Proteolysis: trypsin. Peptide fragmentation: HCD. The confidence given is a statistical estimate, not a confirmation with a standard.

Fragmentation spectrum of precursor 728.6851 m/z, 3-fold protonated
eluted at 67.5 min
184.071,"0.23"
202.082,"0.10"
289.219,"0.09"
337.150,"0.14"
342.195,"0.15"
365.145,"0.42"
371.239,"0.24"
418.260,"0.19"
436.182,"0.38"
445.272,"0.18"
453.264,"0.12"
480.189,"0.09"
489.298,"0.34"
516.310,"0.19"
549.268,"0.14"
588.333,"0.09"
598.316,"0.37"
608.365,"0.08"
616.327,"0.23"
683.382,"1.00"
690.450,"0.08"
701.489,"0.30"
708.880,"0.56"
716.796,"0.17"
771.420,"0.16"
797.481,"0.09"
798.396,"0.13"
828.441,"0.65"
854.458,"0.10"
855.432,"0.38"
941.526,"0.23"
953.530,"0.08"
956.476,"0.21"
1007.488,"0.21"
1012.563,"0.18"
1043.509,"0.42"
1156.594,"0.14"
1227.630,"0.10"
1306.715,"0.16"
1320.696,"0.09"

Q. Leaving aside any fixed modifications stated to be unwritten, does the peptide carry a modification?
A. Yes. Mods: carbamylation on the N-terminus and carbamidomethylation on C6.

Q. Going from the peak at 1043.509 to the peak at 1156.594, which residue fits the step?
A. Subtraction gives 113.085, which matches the residue mass of leucine or isoleucine (L/I) (113.084).

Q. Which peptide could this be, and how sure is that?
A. (+43.01)-SAYALC(+57.02)TFALSTGDPSQPVR, very strong, 99%

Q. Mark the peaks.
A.
184.071 b2-18
202.082 b2
337.150 a3
342.195 y6(2+)
365.145 b3
371.239 y3
436.182 b4
480.189 internal C(+57.02)TFA
549.268 b5
683.382 y6
855.432 y8
956.476 y9
1043.509 y10
1156.594 y11
1227.630 y12